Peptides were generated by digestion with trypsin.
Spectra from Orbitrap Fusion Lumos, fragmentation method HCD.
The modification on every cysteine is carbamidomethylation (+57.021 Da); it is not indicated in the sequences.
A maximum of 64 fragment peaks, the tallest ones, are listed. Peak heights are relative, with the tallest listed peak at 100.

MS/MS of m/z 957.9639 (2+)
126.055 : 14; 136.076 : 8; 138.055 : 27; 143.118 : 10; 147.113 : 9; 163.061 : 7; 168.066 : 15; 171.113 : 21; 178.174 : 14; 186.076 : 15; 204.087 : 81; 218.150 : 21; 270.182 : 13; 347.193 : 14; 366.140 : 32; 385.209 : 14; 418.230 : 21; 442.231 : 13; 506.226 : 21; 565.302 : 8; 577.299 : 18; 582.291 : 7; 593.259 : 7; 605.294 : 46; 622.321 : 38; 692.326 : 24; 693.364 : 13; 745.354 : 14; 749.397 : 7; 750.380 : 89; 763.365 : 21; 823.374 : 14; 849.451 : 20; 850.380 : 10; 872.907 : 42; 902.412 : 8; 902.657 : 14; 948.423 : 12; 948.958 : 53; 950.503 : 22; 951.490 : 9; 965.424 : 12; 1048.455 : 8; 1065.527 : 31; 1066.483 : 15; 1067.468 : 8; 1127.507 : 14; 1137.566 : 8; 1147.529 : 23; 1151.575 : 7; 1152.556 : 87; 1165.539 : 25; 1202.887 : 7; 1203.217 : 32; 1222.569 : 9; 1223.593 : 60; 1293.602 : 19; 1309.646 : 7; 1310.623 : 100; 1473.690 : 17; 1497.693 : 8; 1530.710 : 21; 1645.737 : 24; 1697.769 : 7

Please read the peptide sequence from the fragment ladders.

The precursor at m/z 957.9639, charge 2+, has a neutral mass of 1913.913 Da.

With water plus a proton (19.018) as the starting point, the y ladder from the C-terminus reads:
y1 147.113: +128.095 = K
y2 218.150: +71.037 = A
y3 347.193: +129.043 = a gap consistent with E
y4 418.230: +71.037 = A
y5 565.302: +147.072 = F
y6 622.321: +57.019 = G
y7 693.364: +71.043 = A
y8 750.380: +57.016 = G
y9 849.451: +99.071 = V
y10 950.503: +101.052 = T
y11 1065.527: +115.024 = D
y12 1152.556: +87.029 = S
y13 1223.593: +71.037 = A
y14 1310.623: +87.030 = S
y15 1473.690: +163.067 = Y
y16 1530.710: +57.020 = G
y17 1645.737: +115.027 = a gap consistent with D
From the final y ion to the whole peptide (MH+): 269.18 = a gap that could be L/I + R

b series from the N-terminal end, starting value H+ (1.007):
b2 171.113: +170.106 = a gap that could be A + V, or G + L/I
b3 270.182: +99.069 = V
b4 385.209: +115.027 = a gap consistent with D
b5 442.231: +57.022 = G
b6 605.294: +163.063 = Y
b7 692.326: +87.032 = S
b8 763.365: +71.039 = A
b10 965.424: +202.059 = a gap that could be A + M, or D + S
b12 1165.539: +200.115 = a gap that could be L/I + S, or T + V
b13 1222.569: +57.030 = G
b14 1293.602: +71.033 = A
b16 1497.693: +204.091 = a gap that could be F + G
b18 1697.769: +200.076 = a gap that could be A + E
Delta mass, final b ion to full peptide (MH+ minus water): 199.14 = a gap that could be A + K

These steps get as far as [170.106]V[115.027]GYSASDTVGAGFA[129.043]AK, leaving the gaps open.

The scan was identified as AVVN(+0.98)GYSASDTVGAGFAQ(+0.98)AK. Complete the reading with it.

Gap 170.106 -> AV (170.106)
Gap 115.027 -> N(+0.98) (115.027)
Gap 129.043 -> Q(+0.98) (129.043)
Whole peptide: calculated 1913.901 Da, measured 1913.913.

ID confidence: near certain, 99%
Identified fragments: immonium Y = 136.076; a2 = 143.118; y1 = 147.113; b2 = 171.113; y2 = 218.150; b3 = 270.182; y3 = 347.193; b4 = 385.209; y4 = 418.230; b5 = 442.231; y5 = 565.302; a6 = 577.299; b6 = 605.294; y6 = 622.321; b7 = 692.326; y7 = 693.364; b8-H2O = 745.354; y8 = 750.380; b8 = 763.365; y17 2+ = 823.374; y9 = 849.451; y18 2+ = 872.907; precursor-H2O 2+ = 948.958; y10 = 950.503; b10 = 965.424; b11-H2O = 1048.455; y11 = 1065.527; b12-H2O = 1147.529; y12 = 1152.556; b12 = 1165.539; b13 = 1222.569; y13 = 1223.593; b14 = 1293.602; y14 = 1310.623; y15 = 1473.690; b16 = 1497.693; y16 = 1530.710; y17 = 1645.737; b18 = 1697.769